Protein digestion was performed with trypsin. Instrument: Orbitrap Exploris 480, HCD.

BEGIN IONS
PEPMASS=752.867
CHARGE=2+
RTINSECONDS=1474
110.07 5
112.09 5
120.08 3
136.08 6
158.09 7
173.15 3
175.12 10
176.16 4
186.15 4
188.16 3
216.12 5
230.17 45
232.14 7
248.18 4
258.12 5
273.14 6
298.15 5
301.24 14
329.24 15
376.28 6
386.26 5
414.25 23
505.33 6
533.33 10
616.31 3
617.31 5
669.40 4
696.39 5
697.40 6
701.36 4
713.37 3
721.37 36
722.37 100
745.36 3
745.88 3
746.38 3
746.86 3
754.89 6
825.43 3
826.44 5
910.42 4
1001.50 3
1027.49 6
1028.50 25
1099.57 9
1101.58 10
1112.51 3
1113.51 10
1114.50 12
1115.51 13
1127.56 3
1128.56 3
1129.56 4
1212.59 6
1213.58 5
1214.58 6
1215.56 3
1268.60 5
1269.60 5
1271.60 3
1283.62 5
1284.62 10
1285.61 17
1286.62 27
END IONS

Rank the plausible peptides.
[TMT6plex]-VGFYESDVM[Oxidation]GR
Confidence in the match: 99%
Alternative assignments: -

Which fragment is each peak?
175.12: y1 +R, 232.14: y2 +G, 329.24: b1 +[TMT6plex]-V, 386.26: b2 +G, 533.33: b3 +F, 696.39: b4 +Y, 825.43: b5 +E, 1027.49: b7 +SD, 158.09: y1-NH3, 414.25: y4-CH4SO, 616.31: y6-CH4SO, 301.24: a1, 505.33: a3, 112.09: Imm-R-NH3, 120.08: Imm-F, 136.08: Imm-Y, 230.17: tag ion

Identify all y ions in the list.
y1 and y2.

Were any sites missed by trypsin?
The peptide contains none.

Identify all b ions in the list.
b1, b2, b3, b4, b5 and b7.

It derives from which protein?
Alpha-2-macroglobulin (A2M, P01023), residues 705 to 715.